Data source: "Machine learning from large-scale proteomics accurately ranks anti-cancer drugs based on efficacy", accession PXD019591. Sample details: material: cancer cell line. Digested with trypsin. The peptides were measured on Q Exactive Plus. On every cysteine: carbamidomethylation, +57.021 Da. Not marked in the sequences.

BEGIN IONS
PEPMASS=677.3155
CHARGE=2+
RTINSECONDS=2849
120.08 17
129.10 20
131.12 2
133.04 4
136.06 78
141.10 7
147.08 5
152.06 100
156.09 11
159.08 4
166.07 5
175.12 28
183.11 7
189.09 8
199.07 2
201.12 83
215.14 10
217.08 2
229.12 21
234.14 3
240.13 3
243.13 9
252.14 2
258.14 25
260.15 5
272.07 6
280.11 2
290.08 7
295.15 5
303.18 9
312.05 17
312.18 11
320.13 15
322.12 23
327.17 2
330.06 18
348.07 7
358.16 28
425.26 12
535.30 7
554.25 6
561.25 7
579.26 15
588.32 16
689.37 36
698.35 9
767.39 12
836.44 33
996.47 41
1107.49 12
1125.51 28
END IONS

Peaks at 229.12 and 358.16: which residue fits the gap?
Subtraction gives 129.04, which matches the residue mass of glutamate (E) (129.04).

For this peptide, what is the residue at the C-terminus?
Arginine (R)

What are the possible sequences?
DIECFTYLHR
Match confidence: very strong
Close rivals: -

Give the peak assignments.
imm F = 120.08 | imm C(cam) = 133.04 | y1 = 175.12 | a2 = 201.12 | internal-IE-CO = 215.14 | b2 = 229.12 | internal-IE = 243.13 | internal-EC-H2O = 272.07 | internal-EC = 290.08 | y2-NH3 = 295.15 | y2 = 312.18 | b3 = 358.16 | y3 = 425.26 | y8-H2O 2+ = 554.25 | y4 = 588.32 | y5 = 689.37 | y6 = 836.44 | y7 = 996.47 | y8-H2O = 1107.49 | y8 = 1125.51